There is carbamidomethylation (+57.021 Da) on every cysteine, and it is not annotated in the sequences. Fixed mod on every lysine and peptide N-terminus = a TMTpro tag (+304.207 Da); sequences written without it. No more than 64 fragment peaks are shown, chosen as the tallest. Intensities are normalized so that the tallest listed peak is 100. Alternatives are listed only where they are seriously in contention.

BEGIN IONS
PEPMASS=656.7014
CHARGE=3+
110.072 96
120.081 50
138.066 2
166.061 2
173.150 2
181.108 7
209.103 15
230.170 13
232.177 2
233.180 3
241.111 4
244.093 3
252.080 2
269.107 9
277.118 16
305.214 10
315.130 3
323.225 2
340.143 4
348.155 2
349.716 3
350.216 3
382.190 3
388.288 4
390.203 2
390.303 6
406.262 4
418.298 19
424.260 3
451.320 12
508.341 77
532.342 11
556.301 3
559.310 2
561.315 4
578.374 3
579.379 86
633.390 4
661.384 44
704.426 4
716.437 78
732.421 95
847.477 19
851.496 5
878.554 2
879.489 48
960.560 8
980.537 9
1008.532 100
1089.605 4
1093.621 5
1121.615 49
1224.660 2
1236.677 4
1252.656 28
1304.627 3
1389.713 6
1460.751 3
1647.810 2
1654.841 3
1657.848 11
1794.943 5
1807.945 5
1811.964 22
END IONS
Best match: INEAFELMHAGK (0.99)
Molecular formula: C76[13C]14H144N18[15N]4O24S
Monoisotopic mass: 1967.0796 Da
Mass error: +1.4 ppm
Share of listed intensity explained: 90%
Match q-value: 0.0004
Neutral mass: 1967.082 Da
Order taken from the database: none
Fragment matches: 1008.532 b6, 110.072 Imm-H, 732.421 b4, 579.379 y3, 716.437 y4, 508.341 y2, 120.081 Imm-F, 1121.615 b7, 879.489 b5, 661.384 b3, 1252.656 b8, 847.477 y5, 418.298 b1, 277.118 FE internal, 209.103 HA internal, 451.320 y1, 532.342 b2, 305.214 whole tag, 269.107 MH internal, 980.537 a6, 960.560 y6, 181.108 HA-CO internal, 1389.713 b9, 390.303 a1, 851.496 a5, 1093.621 a7, 1236.677 y8, 241.111 MH-CO internal, 633.390 a3, 704.426 a4, 1089.605 y7, 340.143 MHA internal, 315.130 NEA internal, 244.093 NE internal, 1460.751 b10, 382.190 LMH internal, 348.155 EAF internal, 1224.660 a8, 390.203 FEL internal

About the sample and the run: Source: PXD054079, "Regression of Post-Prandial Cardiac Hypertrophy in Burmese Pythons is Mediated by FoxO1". Source species: Python bivittatus. The protein sample was treated with trypsin for digestion. The measurements were made on Q Exactive HF-X. These are deconvoluted peaks, so an ion of higher charge, the precursor included, can appear at its 1+ m/z.